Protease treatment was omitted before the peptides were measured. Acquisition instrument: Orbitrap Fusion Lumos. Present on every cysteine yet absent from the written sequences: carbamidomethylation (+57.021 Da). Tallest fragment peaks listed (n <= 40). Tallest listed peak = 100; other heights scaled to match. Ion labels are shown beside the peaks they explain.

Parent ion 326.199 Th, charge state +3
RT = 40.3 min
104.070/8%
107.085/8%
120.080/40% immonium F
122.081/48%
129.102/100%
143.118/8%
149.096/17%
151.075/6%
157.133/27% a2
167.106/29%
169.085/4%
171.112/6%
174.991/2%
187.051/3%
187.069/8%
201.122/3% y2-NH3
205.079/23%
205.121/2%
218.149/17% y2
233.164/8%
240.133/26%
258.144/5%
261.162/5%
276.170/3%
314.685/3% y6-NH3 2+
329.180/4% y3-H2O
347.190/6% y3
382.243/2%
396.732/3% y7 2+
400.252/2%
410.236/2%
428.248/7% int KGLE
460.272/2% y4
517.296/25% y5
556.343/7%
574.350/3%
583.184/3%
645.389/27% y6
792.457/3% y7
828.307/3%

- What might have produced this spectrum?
  ALFKGLEKA [0.99]

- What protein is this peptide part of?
  Cation channel sperm-associated protein 1 (CATSPER1, Q8NEC5, Homo sapiens), residues 677 to 685.

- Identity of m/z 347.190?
  m/z 347.190 is labelled y3, which refers to the last 3 residues (EKA), charge 1+.